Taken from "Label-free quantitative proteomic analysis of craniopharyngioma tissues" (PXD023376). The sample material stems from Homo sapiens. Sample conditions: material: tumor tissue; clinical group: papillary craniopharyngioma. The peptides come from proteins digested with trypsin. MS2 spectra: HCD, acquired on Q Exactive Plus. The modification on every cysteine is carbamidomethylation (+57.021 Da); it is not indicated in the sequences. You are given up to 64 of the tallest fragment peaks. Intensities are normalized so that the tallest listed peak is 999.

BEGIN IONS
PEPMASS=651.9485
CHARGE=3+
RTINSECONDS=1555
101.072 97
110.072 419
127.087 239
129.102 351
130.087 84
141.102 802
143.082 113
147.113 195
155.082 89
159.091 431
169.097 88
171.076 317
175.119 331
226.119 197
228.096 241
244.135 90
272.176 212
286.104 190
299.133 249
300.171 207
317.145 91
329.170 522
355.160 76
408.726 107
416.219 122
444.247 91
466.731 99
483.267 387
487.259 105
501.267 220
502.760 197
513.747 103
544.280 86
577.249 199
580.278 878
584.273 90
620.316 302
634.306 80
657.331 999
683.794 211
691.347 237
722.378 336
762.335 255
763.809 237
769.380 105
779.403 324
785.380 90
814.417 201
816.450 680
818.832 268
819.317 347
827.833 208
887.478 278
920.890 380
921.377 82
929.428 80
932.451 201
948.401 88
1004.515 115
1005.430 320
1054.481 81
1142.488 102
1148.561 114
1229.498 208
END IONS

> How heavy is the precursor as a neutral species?
1952.824 Da, i.e. (m/z − 1.00728) × 3.

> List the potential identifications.
1. IWQCHSHGWGQQNCR - near certain, 99%

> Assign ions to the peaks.
101.072 = immonium Q | 110.072 = immonium H | 159.091 = immonium W | 175.119 = y_1 | 272.176 = a_2 | 300.171 = b_2 | 577.249 = y_4 | 683.794 = y_11++ | 762.335 = y_6 | 763.809 = y_12++ | 818.832 = y_13-H2O++ | 819.317 = y_13-NH3++ | 827.833 = y_13++ | 948.401 = y_7 | 1005.430 = y_8 | 1142.488 = y_9